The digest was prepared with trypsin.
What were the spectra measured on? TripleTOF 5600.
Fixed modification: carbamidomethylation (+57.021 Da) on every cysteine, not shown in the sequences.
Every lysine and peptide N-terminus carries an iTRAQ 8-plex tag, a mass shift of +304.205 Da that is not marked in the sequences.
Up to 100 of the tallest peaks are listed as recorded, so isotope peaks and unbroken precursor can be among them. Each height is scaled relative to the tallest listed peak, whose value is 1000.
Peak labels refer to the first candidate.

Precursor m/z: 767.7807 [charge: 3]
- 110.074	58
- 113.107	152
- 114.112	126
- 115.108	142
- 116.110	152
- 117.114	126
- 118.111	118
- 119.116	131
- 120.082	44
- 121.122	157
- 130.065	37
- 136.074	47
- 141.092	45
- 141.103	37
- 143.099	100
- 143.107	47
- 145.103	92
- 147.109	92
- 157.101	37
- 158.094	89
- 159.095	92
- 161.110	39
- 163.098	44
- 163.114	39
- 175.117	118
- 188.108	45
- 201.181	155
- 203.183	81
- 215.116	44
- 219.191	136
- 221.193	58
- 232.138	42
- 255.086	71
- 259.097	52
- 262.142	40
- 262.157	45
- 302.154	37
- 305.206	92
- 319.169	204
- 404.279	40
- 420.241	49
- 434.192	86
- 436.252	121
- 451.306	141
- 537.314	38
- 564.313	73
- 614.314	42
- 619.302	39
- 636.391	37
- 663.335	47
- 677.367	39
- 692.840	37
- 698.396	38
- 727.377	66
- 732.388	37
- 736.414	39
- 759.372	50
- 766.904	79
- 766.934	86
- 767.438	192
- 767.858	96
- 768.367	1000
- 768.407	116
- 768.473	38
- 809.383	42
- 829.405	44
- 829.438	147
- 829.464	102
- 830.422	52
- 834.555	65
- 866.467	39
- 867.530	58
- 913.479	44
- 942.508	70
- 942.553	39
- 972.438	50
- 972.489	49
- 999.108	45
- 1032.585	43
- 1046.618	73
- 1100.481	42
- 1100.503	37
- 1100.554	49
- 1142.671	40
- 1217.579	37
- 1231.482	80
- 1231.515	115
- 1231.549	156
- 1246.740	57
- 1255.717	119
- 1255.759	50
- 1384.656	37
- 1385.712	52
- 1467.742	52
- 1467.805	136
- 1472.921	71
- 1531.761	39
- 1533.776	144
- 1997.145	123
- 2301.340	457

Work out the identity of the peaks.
[(175.117, "y1"), (619.302, "y5"), (732.388, "y6"), (829.438, "y7"), (942.508, "y8"), (1255.717, "y11"), (1467.805, "y13"), (834.555, "b2"), (1246.740, "b6"), (1472.921, "b8"), (158.094, "y1-NH3"), (677.367, "y12-NH3(2+)"), (2301.340, "precursor"), (113.107, "reporter"), (114.112, "reporter"), (115.108, "reporter"), (116.110, "reporter"), (117.114, "reporter"), (118.111, "reporter"), (119.116, "reporter"), (121.122, "reporter")]

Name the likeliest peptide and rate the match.
PKPDLSILPIVEESR (99%)